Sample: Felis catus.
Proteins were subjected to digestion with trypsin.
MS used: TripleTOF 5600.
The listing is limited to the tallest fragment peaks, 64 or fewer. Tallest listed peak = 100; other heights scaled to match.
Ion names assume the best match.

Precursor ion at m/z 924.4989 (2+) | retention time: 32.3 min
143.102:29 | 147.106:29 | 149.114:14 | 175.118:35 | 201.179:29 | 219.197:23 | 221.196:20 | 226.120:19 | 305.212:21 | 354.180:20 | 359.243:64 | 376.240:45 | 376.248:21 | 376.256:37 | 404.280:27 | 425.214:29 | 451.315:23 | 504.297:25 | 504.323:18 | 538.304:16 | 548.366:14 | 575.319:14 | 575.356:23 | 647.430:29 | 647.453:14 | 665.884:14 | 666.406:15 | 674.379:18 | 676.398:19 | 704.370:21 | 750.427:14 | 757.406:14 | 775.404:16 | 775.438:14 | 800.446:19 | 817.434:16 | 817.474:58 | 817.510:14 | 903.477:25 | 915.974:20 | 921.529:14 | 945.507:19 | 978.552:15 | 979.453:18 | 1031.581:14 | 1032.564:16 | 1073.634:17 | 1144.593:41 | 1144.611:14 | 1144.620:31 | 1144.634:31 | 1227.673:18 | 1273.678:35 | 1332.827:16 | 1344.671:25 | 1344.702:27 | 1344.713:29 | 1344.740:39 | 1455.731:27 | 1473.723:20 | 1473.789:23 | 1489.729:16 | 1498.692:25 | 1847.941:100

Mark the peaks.
175.118,y1
359.243,y3
945.507,y8
1144.611,y10
1273.678,y11
1344.702,y12
376.248,b1
575.356,b3
775.438,b5
903.477,b6
1227.673,b9
1489.729,b11
800.446,y7-NH3
1455.731,y13-NH3
757.406,b5-H2O
915.974,precursor-NH3++
354.180,int(QQP)
425.214,int(AQQP)
305.212,cleaved tag

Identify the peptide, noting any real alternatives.
(+304.21)-AQAEAQQPVFDALR, 99%

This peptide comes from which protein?
Plectin (PYGM, A0ABI7VTX6), residues 1523 to 1536.

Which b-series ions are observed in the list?
b1, b3, b5, b6, b9 and b11.